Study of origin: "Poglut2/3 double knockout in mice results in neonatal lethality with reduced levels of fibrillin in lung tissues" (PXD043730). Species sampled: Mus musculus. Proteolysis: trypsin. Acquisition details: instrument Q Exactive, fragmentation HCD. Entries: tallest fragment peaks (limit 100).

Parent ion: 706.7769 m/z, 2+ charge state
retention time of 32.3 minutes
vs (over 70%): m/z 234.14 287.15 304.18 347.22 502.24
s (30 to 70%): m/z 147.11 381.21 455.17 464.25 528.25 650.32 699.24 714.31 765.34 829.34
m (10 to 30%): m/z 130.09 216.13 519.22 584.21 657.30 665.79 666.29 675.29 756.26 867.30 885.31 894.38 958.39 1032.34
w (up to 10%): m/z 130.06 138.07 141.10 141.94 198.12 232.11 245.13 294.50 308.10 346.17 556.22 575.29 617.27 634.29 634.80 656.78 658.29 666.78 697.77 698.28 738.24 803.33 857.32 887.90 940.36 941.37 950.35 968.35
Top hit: FRC[Trioxidation]EDGEM[Oxidation]FSK [90%]
Calculated mass: 1411.5384 Da; Error: +0.6 ppm; Matched intensity: 74%; Cleavages seen: 9 of 10; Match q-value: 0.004; Taxon: Mus musculus; Order not fixed by the main ion series: F1-R2
Fragment annotation: 130.09: y1-17 | 147.11: y1 | 216.13: y2-18 | 234.14: y2 | 287.15: b2-17 | 304.18: b2 | 308.10: RC[Trioxidation] internal | 381.21: y3 | 455.17: b3 | 464.25: y4-64 | 528.25: y4 | 556.22: a4 | 584.21: b4 | 650.32: y6-64 | 657.30: y5 | 697.77: precursor-18^2 | 698.28: precursor-17^2 | 699.24: b5 | 714.31: y6 | 738.24: b6-18 | 756.26: b6 | 765.34: y7-64 | 829.34: y7 | 867.30: b7-18 | 885.31: b7 | 894.38: y8-64 | 940.36: y8-18 | 941.37: y8-17 | 958.39: y8 | 968.35: b8-64 | 1032.34: b8